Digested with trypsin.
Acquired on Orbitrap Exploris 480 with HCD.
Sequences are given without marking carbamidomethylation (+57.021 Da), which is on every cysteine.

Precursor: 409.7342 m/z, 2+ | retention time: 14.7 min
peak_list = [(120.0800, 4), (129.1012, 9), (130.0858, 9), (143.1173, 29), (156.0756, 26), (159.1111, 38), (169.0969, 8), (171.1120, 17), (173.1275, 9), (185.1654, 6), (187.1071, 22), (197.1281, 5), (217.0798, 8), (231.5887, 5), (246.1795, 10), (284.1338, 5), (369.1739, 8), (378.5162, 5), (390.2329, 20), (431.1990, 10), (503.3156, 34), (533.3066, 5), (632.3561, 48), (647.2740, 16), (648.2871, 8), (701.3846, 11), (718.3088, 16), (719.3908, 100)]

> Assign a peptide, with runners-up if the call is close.
VSEIGSVK
Confidence: very high, 99%

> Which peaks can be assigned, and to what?
y1-H2O (129.1012) | y1-NH3 (130.0858) | int. IG-CO (143.1173) | a2 (159.1111) | b2-H2O (169.0969) | int. IG (171.1120) | b2 (187.1071) | int. SE (217.0798) | y2 (246.1795) | y4 (390.2329) | y5 (503.3156) | y6 (632.3561) | y7-H2O (701.3846) | y7 (719.3908)

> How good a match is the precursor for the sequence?
The m/z should be 409.7345 in theory, so the error is -0.8 ppm.